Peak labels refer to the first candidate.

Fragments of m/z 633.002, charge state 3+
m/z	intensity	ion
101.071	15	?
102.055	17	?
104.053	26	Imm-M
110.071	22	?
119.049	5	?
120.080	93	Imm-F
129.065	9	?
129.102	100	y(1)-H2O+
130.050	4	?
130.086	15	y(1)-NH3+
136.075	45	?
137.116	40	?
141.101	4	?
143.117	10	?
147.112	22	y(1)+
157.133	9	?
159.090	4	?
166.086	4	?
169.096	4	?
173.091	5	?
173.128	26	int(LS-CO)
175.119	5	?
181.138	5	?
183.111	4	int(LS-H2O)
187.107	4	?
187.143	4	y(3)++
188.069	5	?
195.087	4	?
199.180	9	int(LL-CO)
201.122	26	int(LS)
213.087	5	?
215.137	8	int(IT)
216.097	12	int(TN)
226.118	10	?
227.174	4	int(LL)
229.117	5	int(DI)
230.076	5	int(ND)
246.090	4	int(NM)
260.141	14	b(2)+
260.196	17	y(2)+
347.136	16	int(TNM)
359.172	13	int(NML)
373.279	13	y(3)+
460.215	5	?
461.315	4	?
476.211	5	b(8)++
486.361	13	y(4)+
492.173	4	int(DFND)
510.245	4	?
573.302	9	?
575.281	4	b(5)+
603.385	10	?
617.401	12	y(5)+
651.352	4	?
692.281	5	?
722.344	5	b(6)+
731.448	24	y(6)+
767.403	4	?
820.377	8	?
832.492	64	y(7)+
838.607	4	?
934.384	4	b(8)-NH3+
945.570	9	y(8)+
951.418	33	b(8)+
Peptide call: MKLSDFNDITNMLLLK isolated at M+1 (highly likely)
Modified residues: none; Monoisotopic mass: 1894.9896 Da; Intensity explained: 68%; Neutral mass: 1895.984 Da (M+1 peak)

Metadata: organism=Homo sapiens. enzyme=trypsin. Fragmentation = HCD.